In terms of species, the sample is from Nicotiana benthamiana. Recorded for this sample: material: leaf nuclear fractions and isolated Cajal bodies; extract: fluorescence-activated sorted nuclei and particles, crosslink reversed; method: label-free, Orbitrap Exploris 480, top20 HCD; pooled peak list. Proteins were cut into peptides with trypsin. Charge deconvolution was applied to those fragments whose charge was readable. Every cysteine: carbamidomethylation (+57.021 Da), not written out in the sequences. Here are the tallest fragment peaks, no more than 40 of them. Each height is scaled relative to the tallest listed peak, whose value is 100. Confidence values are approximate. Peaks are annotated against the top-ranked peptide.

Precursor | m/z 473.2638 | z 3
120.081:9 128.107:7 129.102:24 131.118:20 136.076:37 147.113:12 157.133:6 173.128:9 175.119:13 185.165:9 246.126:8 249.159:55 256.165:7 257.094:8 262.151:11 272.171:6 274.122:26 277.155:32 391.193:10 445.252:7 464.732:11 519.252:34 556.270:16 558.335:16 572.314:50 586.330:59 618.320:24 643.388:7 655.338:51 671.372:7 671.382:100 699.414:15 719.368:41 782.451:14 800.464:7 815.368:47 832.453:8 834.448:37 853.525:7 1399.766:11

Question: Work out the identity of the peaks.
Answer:
y1 175.12
y2 262.15
y3 391.19
y4 519.25
y5 618.32
y6 719.37
y7 832.45
b6 586.33
b7 699.41
b8 800.46
b8-H2O 782.45
a6 558.34

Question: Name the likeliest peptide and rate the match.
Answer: RTSGAILTVQESR (secure, 99%)

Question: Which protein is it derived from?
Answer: Poly(RC)-binding protein 2-like (LOC104235671, A0A1U7XDQ3, Nicotiana sylvestris), residues 399 to 411 (other genes whose proteins hold it: 4).

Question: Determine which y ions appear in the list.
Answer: y1, y2, y3, y4, y5, y6 and y7.